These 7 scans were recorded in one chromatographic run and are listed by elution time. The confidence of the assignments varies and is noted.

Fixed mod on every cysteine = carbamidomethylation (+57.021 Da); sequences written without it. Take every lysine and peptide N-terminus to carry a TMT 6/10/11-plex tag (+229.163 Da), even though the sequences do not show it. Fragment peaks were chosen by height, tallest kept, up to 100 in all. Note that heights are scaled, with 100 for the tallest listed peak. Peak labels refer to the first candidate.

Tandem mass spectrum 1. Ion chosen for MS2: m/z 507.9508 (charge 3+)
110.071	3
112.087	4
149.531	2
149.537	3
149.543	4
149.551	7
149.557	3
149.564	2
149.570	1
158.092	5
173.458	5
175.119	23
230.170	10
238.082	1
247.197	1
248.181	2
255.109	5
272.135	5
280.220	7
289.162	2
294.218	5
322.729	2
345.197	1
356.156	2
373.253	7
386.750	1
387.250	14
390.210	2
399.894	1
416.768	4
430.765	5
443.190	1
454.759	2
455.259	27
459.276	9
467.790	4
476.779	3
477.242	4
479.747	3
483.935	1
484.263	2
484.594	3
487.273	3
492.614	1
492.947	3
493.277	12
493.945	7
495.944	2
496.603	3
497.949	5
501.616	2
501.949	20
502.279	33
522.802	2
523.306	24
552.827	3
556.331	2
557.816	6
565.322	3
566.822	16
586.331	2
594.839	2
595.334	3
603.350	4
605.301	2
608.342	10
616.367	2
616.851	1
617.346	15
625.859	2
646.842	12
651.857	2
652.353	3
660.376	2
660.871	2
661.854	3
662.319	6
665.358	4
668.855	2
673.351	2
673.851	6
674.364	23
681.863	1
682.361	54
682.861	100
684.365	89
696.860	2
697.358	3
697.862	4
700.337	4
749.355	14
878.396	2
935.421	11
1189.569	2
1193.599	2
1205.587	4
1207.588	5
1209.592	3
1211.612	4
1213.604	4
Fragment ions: 175.119 (y1) | 289.162 (y2) | 390.210 (y3) | 477.242 (y4) | 605.301 (y5) | 662.319 (y6) | 749.355 (y7) | 878.396 (y8) | 935.421 (y9) | 294.218 (b1(2+)) | 322.729 (b2(2+)) | 387.250 (b3(2+)) | 430.765 (b4(2+)) | 459.276 (b5(2+)) | 523.306 (b6(2+)) | 566.822 (b7(2+)) | 617.346 (b8(2+)) | 674.364 (b9(2+)) | 158.092 (y1-17) | 272.135 (y2-17) | 557.816 (b7-18(2+)) | 608.342 (b8-18(2+)) | 665.358 (b9-18(2+)) | 501.949 (precursor-18(3+)) | 502.279 (precursor-17(3+)) | 112.087 (imm R-17) | 230.170 (tag ion)
Likeliest peptide: KGESGQSTNR (confident)

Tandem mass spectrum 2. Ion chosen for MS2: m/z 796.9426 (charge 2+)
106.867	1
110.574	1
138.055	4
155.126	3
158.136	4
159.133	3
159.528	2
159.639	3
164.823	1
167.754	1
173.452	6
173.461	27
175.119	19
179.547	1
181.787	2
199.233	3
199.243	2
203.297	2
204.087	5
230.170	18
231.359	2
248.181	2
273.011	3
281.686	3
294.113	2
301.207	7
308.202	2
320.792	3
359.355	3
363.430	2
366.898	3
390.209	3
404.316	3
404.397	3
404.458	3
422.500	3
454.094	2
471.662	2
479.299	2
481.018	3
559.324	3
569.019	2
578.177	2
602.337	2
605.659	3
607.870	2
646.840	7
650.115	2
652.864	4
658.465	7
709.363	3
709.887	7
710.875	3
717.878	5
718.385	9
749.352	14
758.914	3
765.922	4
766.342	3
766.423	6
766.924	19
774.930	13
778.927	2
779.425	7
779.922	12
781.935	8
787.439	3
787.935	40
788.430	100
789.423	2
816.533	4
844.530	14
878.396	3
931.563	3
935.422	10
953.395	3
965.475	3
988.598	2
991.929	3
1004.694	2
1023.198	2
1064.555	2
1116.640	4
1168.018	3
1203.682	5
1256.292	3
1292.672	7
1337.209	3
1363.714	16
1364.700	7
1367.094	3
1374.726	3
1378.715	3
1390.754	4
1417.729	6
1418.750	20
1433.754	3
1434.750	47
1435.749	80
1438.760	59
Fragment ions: 175.119 (y1) | 390.209 (y3) | 749.352 (y7) | 878.396 (y8) | 935.422 (y9) | 1292.672 (y10) | 646.840 (y10(2+)) | 301.207 (b1) | 658.465 (b2) | 844.530 (b4) | 931.563 (b5) | 1116.640 (b7) | 1203.682 (b8) | 602.337 (b8(2+)) | 652.864 (b9(2+)) | 1418.750 (b10) | 709.887 (b10(2+)) | 816.533 (a4) | 787.935 (precursor-18(2+)) | 788.430 (precursor-17(2+)) | 230.170 (tag ion)
Likeliest peptide: AKGESGQSTNR (confident)

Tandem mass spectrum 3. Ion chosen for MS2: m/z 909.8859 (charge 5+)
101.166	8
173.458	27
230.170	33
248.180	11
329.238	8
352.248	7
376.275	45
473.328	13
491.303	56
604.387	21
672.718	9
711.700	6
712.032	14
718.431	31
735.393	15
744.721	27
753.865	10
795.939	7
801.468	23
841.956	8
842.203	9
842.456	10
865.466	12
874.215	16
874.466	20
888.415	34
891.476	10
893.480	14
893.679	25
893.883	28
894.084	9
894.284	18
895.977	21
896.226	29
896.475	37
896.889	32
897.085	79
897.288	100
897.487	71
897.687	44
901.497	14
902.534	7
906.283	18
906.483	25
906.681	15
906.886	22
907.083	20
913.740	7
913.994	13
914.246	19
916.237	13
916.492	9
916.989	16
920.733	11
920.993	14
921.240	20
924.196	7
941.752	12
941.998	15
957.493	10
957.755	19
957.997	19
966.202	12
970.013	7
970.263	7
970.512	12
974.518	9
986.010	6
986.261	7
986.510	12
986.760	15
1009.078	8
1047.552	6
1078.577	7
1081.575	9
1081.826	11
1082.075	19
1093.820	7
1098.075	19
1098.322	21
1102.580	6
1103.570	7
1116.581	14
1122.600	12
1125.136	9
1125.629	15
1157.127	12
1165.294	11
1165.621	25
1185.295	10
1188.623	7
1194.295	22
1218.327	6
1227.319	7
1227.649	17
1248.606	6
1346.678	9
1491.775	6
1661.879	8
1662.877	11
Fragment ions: 376.275 (y1) | 491.303 (y2) | 604.387 (y3) | 718.431 (y4) | 865.466 (y5) | 1157.127 (y17(2+)) | 974.518 (b7) | 1103.570 (b8) | 753.865 (b11(2+)) | 888.415 (b14(2+)) | 711.700 (b15(3+)) | 1116.581 (b16(2+)) | 744.721 (b16(3+)) | 966.202 (b20(3+)) | 1165.294 (b26(3+)) | 1194.295 (b27(3+)) | 1227.319 (b28(3+)) | 801.468 (y5-64) | 1125.136 (y17-64(2+)) | 896.889 (precursor-64(5+)) | 906.283 (precursor-17(5+)) | 230.170 (tag ion) | 712.032 (b15(3+)+i) | 897.085 (precursor-64(5+)+i) | 897.288 (precursor-64(5+)+2i) | 897.487 (precursor-64(5+)+3i) | 906.483 (precursor-17(5+)+i) | 906.681 (precursor-17(5+)+2i) | 906.886 (precursor-17(5+)+3i) | 1125.629 (y17-64(2+)+i) | 1165.621 (b26(3+)+i) | 1227.649 (b28(3+)+i)
Likeliest peptide: ACALSIEESCRPGDKVPPIKPNAGEESVM(ox)NLDK picked at isotope +1 (fairly confident)

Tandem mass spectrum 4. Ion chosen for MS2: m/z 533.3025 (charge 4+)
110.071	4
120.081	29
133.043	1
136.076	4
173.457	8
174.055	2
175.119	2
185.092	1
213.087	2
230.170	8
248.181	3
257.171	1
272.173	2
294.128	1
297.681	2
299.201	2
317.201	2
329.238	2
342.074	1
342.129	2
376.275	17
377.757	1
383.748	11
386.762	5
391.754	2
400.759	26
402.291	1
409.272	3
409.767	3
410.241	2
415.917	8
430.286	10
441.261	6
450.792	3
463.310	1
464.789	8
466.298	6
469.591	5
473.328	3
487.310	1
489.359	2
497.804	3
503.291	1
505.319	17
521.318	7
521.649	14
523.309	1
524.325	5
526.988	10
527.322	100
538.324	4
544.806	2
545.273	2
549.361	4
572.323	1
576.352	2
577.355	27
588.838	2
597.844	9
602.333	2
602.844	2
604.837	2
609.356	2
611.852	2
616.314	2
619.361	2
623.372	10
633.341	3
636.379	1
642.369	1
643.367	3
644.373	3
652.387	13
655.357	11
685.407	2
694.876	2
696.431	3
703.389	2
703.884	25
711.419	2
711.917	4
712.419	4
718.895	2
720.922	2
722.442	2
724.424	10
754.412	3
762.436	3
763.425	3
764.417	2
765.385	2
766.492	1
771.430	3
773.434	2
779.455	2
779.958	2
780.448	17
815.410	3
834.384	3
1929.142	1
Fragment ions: 175.119 (y1) | 272.173 (y2) | 766.492 (y4) | 383.748 (y4(2+)) | 441.261 (y5(2+)) | 497.804 (y6(2+)) | 597.844 (y8(2+)) | 655.357 (y9(2+)) | 703.884 (y10(2+)) | 469.591 (y10(3+)) | 317.201 (b1) | 430.286 (b2) | 577.355 (b3) | 724.424 (b4) | 588.838 (y8-18(2+)) | 694.876 (y10-18(2+)) | 402.291 (a2) | 549.361 (a3) | 696.431 (a4) | 342.129 (PDE internal) | 110.071 (imm H) | 120.081 (imm F) | 230.170 (tag ion)
Likeliest peptide: SLFFPDEAIN(deam)KHPR (confident)

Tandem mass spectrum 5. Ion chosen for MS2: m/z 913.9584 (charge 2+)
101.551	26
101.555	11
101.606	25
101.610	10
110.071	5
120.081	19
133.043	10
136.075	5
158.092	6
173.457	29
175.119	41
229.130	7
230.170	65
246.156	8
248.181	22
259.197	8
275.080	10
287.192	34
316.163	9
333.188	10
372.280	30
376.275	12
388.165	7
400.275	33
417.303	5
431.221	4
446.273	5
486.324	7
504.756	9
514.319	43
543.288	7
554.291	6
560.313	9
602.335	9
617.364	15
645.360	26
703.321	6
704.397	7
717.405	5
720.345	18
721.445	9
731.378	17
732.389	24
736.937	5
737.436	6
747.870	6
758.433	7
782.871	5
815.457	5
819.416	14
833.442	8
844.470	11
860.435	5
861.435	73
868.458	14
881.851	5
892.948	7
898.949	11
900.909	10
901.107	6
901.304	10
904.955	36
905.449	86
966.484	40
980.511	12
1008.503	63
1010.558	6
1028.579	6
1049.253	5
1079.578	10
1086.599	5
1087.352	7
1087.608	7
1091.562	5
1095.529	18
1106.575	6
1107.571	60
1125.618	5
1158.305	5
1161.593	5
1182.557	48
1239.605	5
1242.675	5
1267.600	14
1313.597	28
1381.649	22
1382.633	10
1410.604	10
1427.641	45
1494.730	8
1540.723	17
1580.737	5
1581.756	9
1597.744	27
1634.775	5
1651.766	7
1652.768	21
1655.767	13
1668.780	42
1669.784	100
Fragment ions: 175.119 (y1) | 246.156 (y2) | 333.188 (y3) | 446.273 (y4) | 560.313 (y5) | 720.345 (y6) | 819.416 (y7) | 966.484 (y8) | 1095.529 (y9) | 1182.557 (y10) | 1313.597 (y11) | 1427.641 (y12) | 1540.723 (y13) | 287.192 (b1) | 400.275 (b2) | 514.319 (b3) | 645.360 (b4) | 732.389 (b5) | 861.435 (b6) | 1008.503 (b7) | 1107.571 (b8) | 1267.600 (b9) | 1381.649 (b10) | 1494.730 (b11) | 1581.756 (b12) | 158.092 (y1-17) | 229.130 (y2-17) | 316.163 (y3-17) | 543.288 (y5-17) | 703.321 (y6-17) | 1410.604 (y12-17) | 1634.775 (b13-18) | 259.197 (a1) | 372.280 (a2) | 486.324 (a3) | 617.364 (a4) | 704.397 (a5) | 833.442 (a6) | 980.511 (a7) | 1079.578 (a8) | 1239.605 (a9) | 904.955 (precursor-18(2+)) | 905.449 (precursor-17(2+)) | 275.080 (CN internal) | 388.165 (CNL internal) | 120.081 (imm F) | 133.043 (imm C(cam)) | 230.170 (tag ion)
Likeliest peptide: GLNMSEFVCNLSAR (confident)

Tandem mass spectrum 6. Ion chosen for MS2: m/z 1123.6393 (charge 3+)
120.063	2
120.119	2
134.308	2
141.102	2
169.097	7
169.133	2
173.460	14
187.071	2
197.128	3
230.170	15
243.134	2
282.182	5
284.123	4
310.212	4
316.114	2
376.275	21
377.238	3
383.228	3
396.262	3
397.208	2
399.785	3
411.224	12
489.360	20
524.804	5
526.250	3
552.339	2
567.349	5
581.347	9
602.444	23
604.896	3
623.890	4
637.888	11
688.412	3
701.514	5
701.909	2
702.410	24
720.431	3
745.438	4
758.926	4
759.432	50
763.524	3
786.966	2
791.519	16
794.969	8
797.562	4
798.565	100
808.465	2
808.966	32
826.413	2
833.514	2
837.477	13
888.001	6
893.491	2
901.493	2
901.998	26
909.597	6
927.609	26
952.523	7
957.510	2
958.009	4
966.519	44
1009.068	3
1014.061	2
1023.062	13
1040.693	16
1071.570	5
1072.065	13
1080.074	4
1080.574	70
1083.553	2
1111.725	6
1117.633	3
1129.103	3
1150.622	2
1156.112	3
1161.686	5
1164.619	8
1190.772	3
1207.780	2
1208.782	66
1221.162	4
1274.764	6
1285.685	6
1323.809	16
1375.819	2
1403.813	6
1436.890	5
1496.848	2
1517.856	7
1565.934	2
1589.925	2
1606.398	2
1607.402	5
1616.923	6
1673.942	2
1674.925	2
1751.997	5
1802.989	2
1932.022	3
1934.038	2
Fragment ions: 376.275 (y1) | 489.360 (y2) | 602.444 (y3) | 701.514 (y4) | 798.565 (y5) | 399.785 (y5(2+)) | 927.609 (y6) | 1040.693 (y7) | 1111.725 (y8) | 1208.782 (y9) | 604.896 (y9(2+)) | 1323.809 (y10) | 1436.890 (y11) | 1565.934 (y12) | 1751.997 (y14) | 377.238 (b1) | 791.519 (b3) | 396.262 (b3(2+)) | 524.804 (b5(2+)) | 1161.686 (b6) | 581.347 (b6(2+)) | 1274.764 (b7) | 637.888 (b7(2+)) | 1403.813 (b8) | 702.410 (b8(2+)) | 1517.856 (b9) | 759.432 (b9(2+)) | 1616.923 (b10) | 808.966 (b10(2+)) | 1673.942 (b11) | 837.477 (b11(2+)) | 1802.989 (b12) | 901.998 (b12(2+)) | 1932.022 (b13) | 966.519 (b13(2+)) | 1023.062 (b14(2+)) | 1080.574 (b15(2+)) | 1129.103 (b16(2+)) | 1164.619 (b17(2+)) | 1221.162 (b18(2+)) | 1285.685 (b19(2+)) | 909.597 (y6-18) | 1190.772 (y9-18) | 893.491 (b12-17(2+)) | 957.510 (b13-18(2+)) | 958.009 (b13-17(2+)) | 1014.061 (b14-18(2+)) | 1071.570 (b15-18(2+)) | 1072.065 (b15-17(2+)) | 1156.112 (b17-17(2+)) | 763.524 (a3) | 1375.819 (a8) | 1117.633 (precursor-17(3+)) | 141.102 (PA-28 internal) | 169.097 (PA internal) | 169.133 (PV-28 internal) | 187.071 (GE internal) | 197.128 (PV internal) | 243.134 (LE internal) | 282.182 (PAL internal) | 284.123 (DPA internal) | 310.212 (PVL internal) | 316.114 (GEE internal) | 397.208 (LDPA internal) | 411.224 (PALE internal) | 230.170 (tag ion)
Likeliest peptide: FGKPCLLENVGEELDPALEPVLLK picked at isotope +1 (confident)

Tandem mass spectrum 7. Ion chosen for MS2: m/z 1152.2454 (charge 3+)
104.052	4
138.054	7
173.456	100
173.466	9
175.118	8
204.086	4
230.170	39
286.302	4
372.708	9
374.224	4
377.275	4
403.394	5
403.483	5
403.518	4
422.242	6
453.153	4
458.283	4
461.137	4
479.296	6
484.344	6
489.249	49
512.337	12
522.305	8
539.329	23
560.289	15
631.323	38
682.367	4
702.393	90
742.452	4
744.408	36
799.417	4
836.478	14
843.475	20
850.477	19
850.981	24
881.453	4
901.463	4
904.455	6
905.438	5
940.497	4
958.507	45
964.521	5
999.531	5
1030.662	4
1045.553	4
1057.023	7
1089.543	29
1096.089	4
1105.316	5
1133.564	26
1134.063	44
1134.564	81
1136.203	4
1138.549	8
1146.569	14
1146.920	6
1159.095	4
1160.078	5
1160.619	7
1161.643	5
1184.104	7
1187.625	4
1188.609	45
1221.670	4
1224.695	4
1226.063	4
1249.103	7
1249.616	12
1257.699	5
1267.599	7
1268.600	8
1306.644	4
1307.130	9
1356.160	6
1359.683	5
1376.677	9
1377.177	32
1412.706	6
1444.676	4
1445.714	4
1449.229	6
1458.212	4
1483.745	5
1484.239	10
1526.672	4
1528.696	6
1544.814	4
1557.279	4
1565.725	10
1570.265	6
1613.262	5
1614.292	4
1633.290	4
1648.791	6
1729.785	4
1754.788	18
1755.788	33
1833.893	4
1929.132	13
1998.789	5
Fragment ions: 175.118 (y1) | 539.329 (y5) | 702.393 (y6) | 904.455 (y8) | 1138.549 (y10) | 1267.599 (y11) | 1754.788 (y15) | 1133.564 (y18(2+)) | 374.224 (b2) | 489.249 (b3) | 560.289 (b4) | 631.323 (b5) | 744.408 (b6) | 843.475 (b7) | 958.507 (b8) | 1089.543 (b9) | 1188.609 (b10) | 850.477 (b13(2+)) | 964.521 (b15(2+)) | 1376.677 (b22(2+)) | 1458.212 (b23(2+)) | 522.305 (y5-17) | 799.417 (y7-18) | 940.497 (b8-18) | 1160.619 (a10) | 512.337 (PGK internal) | 104.052 (imm M) | 230.170 (tag ion) | 850.981 (b13(2+)+i) | 1134.063 (y18(2+)+i) | 1134.564 (y18(2+)+2i) | 1268.600 (y11+i) | 1377.177 (b22(2+)+i) | 1755.788 (y15+i)
Likeliest peptide: SGDAAIVDMVPGKPMCVESFSDYPPLGR picked at isotope +1 (doubtful)

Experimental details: Sample species: Homo sapiens. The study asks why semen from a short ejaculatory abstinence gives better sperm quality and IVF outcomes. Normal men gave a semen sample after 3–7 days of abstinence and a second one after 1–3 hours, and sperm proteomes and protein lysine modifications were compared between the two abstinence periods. Sample conditions: material: sperm from semen; clinical group: normal. Proteolysis: trypsin. Spectra were acquired by HCD fragmentation; the instrument was Orbitrap Fusion.